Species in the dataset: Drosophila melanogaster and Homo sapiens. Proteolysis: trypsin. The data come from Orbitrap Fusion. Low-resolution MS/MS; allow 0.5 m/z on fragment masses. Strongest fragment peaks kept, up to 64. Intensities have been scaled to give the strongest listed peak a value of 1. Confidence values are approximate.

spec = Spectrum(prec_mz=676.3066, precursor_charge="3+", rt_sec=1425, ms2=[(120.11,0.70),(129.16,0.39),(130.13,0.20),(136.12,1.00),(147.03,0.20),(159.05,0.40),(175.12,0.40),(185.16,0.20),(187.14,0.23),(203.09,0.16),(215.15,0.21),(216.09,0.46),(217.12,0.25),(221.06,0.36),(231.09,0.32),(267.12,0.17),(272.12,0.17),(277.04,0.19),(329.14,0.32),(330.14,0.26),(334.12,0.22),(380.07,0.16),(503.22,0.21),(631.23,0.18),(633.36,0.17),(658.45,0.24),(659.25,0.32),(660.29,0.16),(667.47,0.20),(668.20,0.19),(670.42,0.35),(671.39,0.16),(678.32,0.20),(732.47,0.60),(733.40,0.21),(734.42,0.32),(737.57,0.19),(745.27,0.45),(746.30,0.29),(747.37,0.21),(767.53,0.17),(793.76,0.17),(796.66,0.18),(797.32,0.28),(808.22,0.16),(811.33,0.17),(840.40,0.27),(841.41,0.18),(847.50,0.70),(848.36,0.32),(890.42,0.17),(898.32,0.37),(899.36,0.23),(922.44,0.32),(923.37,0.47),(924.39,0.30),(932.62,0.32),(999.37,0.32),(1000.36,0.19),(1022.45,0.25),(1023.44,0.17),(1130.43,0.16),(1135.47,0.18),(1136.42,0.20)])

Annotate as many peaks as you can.
y1 = 175.12, y6 = 811.33, y7 = 898.32, y8 = 999.37, y9 = 1130.43, y11++ = 659.25, y12++ = 732.47, y13++ = 797.32, y14++ = 847.50, y16++ = 932.62, b2 = 221.06, b3 = 334.12, b2-H2O = 203.09, precursor-H2O+++ = 670.42, Imm-F = 120.11, Imm-Y = 136.12, y7 M+1 = 899.36, y8 M+1 = 1000.36

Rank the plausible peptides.
YGITEFADMTSSEYKER
How sure: 99%
Could also be: none